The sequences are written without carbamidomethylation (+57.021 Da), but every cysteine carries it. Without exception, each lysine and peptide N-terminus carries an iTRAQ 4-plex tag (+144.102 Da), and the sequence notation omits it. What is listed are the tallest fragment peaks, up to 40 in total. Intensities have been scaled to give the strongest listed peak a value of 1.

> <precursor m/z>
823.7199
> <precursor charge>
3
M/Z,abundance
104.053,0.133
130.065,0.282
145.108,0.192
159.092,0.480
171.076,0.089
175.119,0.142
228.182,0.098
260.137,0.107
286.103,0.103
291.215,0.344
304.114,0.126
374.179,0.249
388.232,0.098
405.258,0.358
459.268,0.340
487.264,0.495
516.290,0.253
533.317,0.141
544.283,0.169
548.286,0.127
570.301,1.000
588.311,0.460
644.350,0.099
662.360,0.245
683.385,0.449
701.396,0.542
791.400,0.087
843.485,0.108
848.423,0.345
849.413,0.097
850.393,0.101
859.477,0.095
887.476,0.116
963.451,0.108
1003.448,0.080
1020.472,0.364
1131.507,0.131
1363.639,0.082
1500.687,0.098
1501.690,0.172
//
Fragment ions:
imm(M)	104.053
cleaved tag	145.108
imm(W)	159.092
b1	260.137
internal-TSD-18	286.103
y1	291.215
internal-TSD	304.114
b2	374.179
y2-17	388.232
y2	405.258
a3	459.268
b3	487.264
y3-17	516.290
y3	533.317
b4-18	570.301
b4	588.311
y4-18	644.350
y4	662.360
b5-18	683.385
b5	701.396
y5	791.400
y6	848.423
a6	859.477
b6	887.476
y7	963.451
y8-17	1003.448
y8	1020.472
y9-17	1131.507
Proposed sequence: DNLTLWTSDMQGDGEEQNK
Probability: 99%
Next best: nothing close
Modified residues: only the fixed ones
Elemental formula: C97[13C]6H161N27[15N]2O39S
Monoisotopic mass: 2468.1369 Da
Error: +0.4 ppm
Matched intensity: 83%
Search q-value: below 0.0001
Taxon: Mus musculus
Observed mass: 2468.138 Da
Residues the ladder does not order: T7-Q11

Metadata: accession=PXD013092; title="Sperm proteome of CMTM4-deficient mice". Sample: Mus musculus. Sample details: material: sperm; itraq mix: Cmtm4 knockout and wild type. Proteolysis: trypsin. The measurements were made on Q Exactive.